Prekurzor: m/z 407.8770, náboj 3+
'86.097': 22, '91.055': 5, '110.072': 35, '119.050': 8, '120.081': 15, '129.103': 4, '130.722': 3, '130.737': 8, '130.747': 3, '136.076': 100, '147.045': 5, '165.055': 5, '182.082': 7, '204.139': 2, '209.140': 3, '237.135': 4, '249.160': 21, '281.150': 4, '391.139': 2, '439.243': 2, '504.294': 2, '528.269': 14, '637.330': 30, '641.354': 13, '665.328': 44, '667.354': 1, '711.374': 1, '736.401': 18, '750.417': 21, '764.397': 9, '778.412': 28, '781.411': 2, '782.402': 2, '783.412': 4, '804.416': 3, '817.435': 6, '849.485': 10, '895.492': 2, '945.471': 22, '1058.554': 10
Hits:
1) YISFRHHVY, 0.99
Formula: C59H80N16O13
Calculated mass: 1220.6091 Da
Error: +0.1 ppm
Explained intensity: 53%
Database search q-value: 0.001
From protein: U3 small nucleolar ribonucleoprotein protein IMP4 (IMP4, Q96G21)
Location: 226-234
Taxon: Homo sapiens
Measured neutral mass: 1220.609 Da
Annotation: 182.082 [y1 +Y], 281.150 [y2 +V], 711.374 [y5 +RHH], 945.471 [y7 +SF], 1058.554 [y8 +I], 667.354 [b5], 804.416 [b6 +H], 249.160 [a2], 209.140 [int(HV-CO)], 237.135 [int(HV)], 504.294 [int(ISFR)], 528.269 [int(SFRH)], 86.097 [imm. L/I], 110.072 [imm. H], 120.081 [imm. F], 136.076 [imm. Y]

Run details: The sample was taken from Homo sapiens. Experimental condition: material: ovarian tumor tissue; clinical group: high-grade serous ovarian carcinoma; extract: MHC class I immunoprecipitated peptides (W6/32). The spectra come from peptides that were not subjected to protease digestion. Analysis was carried out on Q Exactive HF.